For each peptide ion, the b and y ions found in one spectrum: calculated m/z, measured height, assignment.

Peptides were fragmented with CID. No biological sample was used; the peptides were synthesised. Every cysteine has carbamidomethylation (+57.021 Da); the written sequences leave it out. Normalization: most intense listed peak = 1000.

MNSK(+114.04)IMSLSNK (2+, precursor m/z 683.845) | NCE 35
[246.091, 110] = b2
[261.156, 130] = y2
[333.123, 90] = b3
[340.176, 20] = y6²⁺
[348.188, 450] = y3
[410.196, 20] = b6²⁺
[461.272, 310] = y4
[510.254, 20] = b8²⁺
[517.787, 90] = y8²⁺
[548.304, 1000] = y5
[553.770, 30] = b9²⁺
[561.303, 940] = y9²⁺
[575.261, 220] = b4
[610.792, 50] = b10²⁺
[618.324, 480] = y10²⁺
[679.344, 30] = y6
[688.345, 30] = b5
[792.428, 920] = y7
[819.385, 490] = b6
[906.417, 170] = b7
[1019.501, 350] = b8
[1034.566, 210] = y8
[1106.533, 110] = b9
[1121.598, 420] = y9
[1220.576, 180] = b10
[1235.641, 60] = y10

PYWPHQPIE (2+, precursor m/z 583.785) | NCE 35
[261.145, 340] = y2
[341.161, 30] = b5²⁺
[358.197, 420] = y3
[360.687, 10] = y6²⁺
[405.190, 60] = b6²⁺
[447.203, 360] = b3
[453.716, 170] = b7²⁺
[486.256, 100] = y4
[510.259, 1000] = b8²⁺
[535.259, 90] = y8²⁺
[544.255, 110] = b4
[623.315, 100] = y5
[681.314, 170] = b5
[720.367, 670] = y6
[809.373, 800] = b6
[906.426, 620] = b7
[1019.510, 80] = b8
[1069.510, 90] = y8

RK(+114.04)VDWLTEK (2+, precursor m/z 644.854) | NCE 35
[276.155, 120] = y2
[377.203, 210] = y3
[399.246, 30] = b2
[400.214, 20] = b5²⁺
[456.756, 30] = b6²⁺
[490.287, 80] = y4
[498.315, 110] = b3
[507.280, 60] = b7²⁺
[566.803, 10] = y8²⁺
[571.801, 80] = b8²⁺
[613.342, 1000] = b4
[676.366, 630] = y5
[791.393, 20] = y6
[799.421, 110] = b5
[890.462, 20] = y7
[912.505, 380] = b6
[1013.553, 170] = b7
[1132.600, 20] = y8
[1142.595, 230] = b8

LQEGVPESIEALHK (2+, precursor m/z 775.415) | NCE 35
[242.150, 20] = b2
[371.193, 20] = b3
[397.256, 50] = y3
[399.229, 20] = y7²⁺
[428.214, 10] = b4
[468.293, 10] = y4
[512.277, 20] = y9²⁺
[527.282, 120] = b5
[597.336, 20] = y5
[654.843, 60] = y12²⁺
[710.420, 20] = y6
[718.873, 10] = y13²⁺
[753.378, 20] = b7
[797.452, 20] = y7
[1023.547, 1000] = y9
[1082.536, 10] = b10
[1122.615, 20] = y10
[1179.637, 70] = y11
[1266.658, 10] = b12
[1308.679, 80] = y12
[1403.717, 10] = b13

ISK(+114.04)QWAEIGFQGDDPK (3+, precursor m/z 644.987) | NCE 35
[201.123, 40] = b2
[244.166, 310] = y2
[330.153, 30] = y6²⁺
[359.193, 50] = y3
[403.688, 60] = y7²⁺
[414.722, 60] = b6²⁺
[432.198, 60] = y8²⁺
[443.261, 50] = b3
[474.219, 40] = y4
[479.243, 190] = b7²⁺
[488.740, 220] = y9²⁺
[531.241, 380] = y5
[535.785, 280] = b8²⁺
[553.262, 1000] = y10²⁺
[564.296, 300] = b9²⁺
[571.320, 150] = b4
[588.780, 60] = y11²⁺
[637.830, 40] = b10²⁺
[659.299, 150] = y6
[681.820, 50] = y12²⁺
[701.859, 240] = b11²⁺
[730.370, 40] = b12²⁺
[745.849, 50] = y13²⁺
[757.399, 90] = b5
[787.884, 70] = b13²⁺
[806.368, 330] = y7
[828.436, 130] = b6
[845.397, 810] = b14²⁺
[863.389, 710] = y8
[866.918, 110] = y14²⁺
[893.923, 20] = b15²⁺
[910.434, 100] = y15²⁺
[957.479, 230] = b7
[976.473, 120] = y9
[1070.563, 80] = b8
[1105.516, 60] = y10
[1127.584, 50] = b9

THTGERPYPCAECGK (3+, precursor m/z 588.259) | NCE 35
[204.134, 10] = y2
[239.114, 320] = b2
[340.162, 40] = b3
[364.165, 70] = y3
[411.168, 50] = y7²⁺
[471.725, 20] = b8²⁺
[526.226, 80] = b5
[564.245, 30] = y5
[619.276, 50] = y10²⁺
[682.327, 10] = b6
[683.798, 20] = y11²⁺
[700.307, 50] = b12²⁺
[712.308, 600] = y12²⁺
[724.275, 10] = y6
[762.832, 1000] = y13²⁺
[780.322, 30] = b13²⁺
[808.833, 80] = b14²⁺
[821.328, 60] = y7
[831.362, 10] = y14²⁺
[942.443, 10] = b8
[1081.444, 30] = y9

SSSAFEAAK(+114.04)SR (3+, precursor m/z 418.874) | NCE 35
[175.119, 140] = y1
[252.648, 40] = y3²⁺
[262.151, 130] = y2
[288.167, 100] = y4²⁺
[323.685, 150] = y5²⁺
[333.140, 10] = b4
[388.206, 30] = y6²⁺
[461.741, 210] = y7²⁺
[480.209, 20] = b5
[497.259, 190] = y8²⁺
[504.289, 140] = y3
[540.775, 1000] = y9²⁺
[575.326, 100] = y4
[584.291, 60] = y10²⁺
[609.251, 30] = b6
[646.363, 70] = y5
[680.289, 30] = b7
[775.406, 30] = y6
[922.474, 20] = y7

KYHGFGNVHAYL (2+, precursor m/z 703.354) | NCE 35
[292.166, 40] = b2
[295.165, 40] = y2
[366.202, 10] = y3
[387.201, 30] = y7²⁺
[402.693, 10] = b7²⁺
[429.224, 60] = b3
[452.227, 20] = b8²⁺
[460.735, 20] = y8²⁺
[486.246, 30] = b4
[489.246, 20] = y9²⁺
[503.261, 100] = y4
[520.757, 250] = b9²⁺
[556.275, 500] = b10²⁺
[557.775, 200] = y10²⁺
[602.330, 70] = y5
[633.314, 40] = b5
[637.807, 1000] = b11²⁺
[639.307, 290] = y11²⁺
[690.336, 20] = b6
[773.394, 50] = y7
[804.379, 30] = b7
[903.447, 190] = b8
[920.462, 50] = y8
[977.484, 140] = y9
[1040.506, 100] = b9
[1111.543, 60] = b10
[1114.543, 100] = y10
[1277.606, 360] = y11

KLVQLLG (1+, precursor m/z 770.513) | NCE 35
[242.186, 20] = b2
[341.255, 170] = b3
[430.266, 40] = y4
[469.313, 50] = b4
[529.334, 20] = y5
[582.397, 330] = b5
[642.419, 20] = y6
[695.481, 1000] = b6

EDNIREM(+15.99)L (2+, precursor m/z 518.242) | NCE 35
[245.077, 95] = b2
[279.137, 95] = y2
[359.120, 71] = b3
[379.177, 24] = b6²⁺
[396.208, 119] = y6²⁺
[408.180, 238] = y3
[452.695, 1000] = b7²⁺
[453.721, 333] = y7²⁺
[472.204, 95] = b4
[564.281, 714] = y4
[628.305, 333] = b5
[677.365, 95] = y5
[757.348, 48] = b6
[791.408, 310] = y6
[904.383, 95] = b7

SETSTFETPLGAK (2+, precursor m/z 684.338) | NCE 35
[217.082, 130] = b2
[218.150, 40] = y2
[275.171, 90] = y3
[318.130, 170] = b3
[358.203, 30] = y7²⁺
[388.255, 60] = y4
[405.162, 40] = b4
[431.737, 20] = y8²⁺
[482.261, 70] = y9²⁺
[485.308, 680] = y5
[506.209, 160] = b5
[525.777, 20] = y10²⁺
[576.301, 460] = y11²⁺
[586.356, 720] = y6
[640.822, 190] = y12²⁺
[653.278, 550] = b6
[715.398, 890] = y7
[782.320, 230] = b7
[862.467, 1000] = y8
[883.368, 240] = b8
[963.515, 310] = y9
[980.421, 10] = b9
[1050.547, 360] = y10
[1093.505, 120] = b10
[1150.526, 30] = b11
[1151.594, 350] = y11
[1221.563, 140] = b12

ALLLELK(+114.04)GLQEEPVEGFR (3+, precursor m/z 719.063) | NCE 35
[298.213, 110] = b3
[322.187, 20] = y2
[352.690, 270] = y6²⁺
[379.209, 130] = y3
[411.297, 80] = b4
[417.211, 30] = y7²⁺
[481.733, 30] = y8²⁺
[508.251, 140] = y4
[533.337, 10] = b9²⁺
[540.339, 190] = b5
[545.762, 190] = y9²⁺
[597.366, 130] = b10²⁺
[602.304, 160] = y10²⁺
[607.320, 50] = y5
[630.815, 590] = y11²⁺
[653.423, 250] = b6
[661.888, 140] = b11²⁺
[704.373, 1000] = y6
[726.409, 10] = b12²⁺
[751.884, 260] = y12²⁺
[774.935, 20] = b13²⁺
[808.426, 250] = y13²⁺
[824.469, 30] = b14²⁺
[833.415, 210] = y7
[872.947, 300] = y14²⁺
[888.991, 40] = b15²⁺
[895.561, 760] = b7
[929.489, 240] = y15²⁺
[952.583, 80] = b8
[962.458, 280] = y8
[986.031, 230] = y16²⁺
[991.036, 40] = b17²⁺
[1042.573, 20] = y17²⁺
[1065.667, 150] = b9
[1090.516, 30] = y9
[1193.725, 60] = b10
[1260.622, 10] = y11
[1322.768, 20] = b11
[1451.810, 50] = b12

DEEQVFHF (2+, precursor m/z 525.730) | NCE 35
[166.086, 98] = y1
[245.077, 537] = b2
[303.145, 463] = y2
[339.174, 49] = y5²⁺
[374.119, 293] = b3
[403.695, 146] = y6²⁺
[443.190, 122] = b7²⁺
[450.214, 1000] = y3
[468.217, 49] = y7²⁺
[502.178, 610] = b4
[549.282, 634] = y4
[601.246, 634] = b5
[677.341, 463] = y5
[748.315, 317] = b6
[806.383, 878] = y6
[885.374, 171] = b7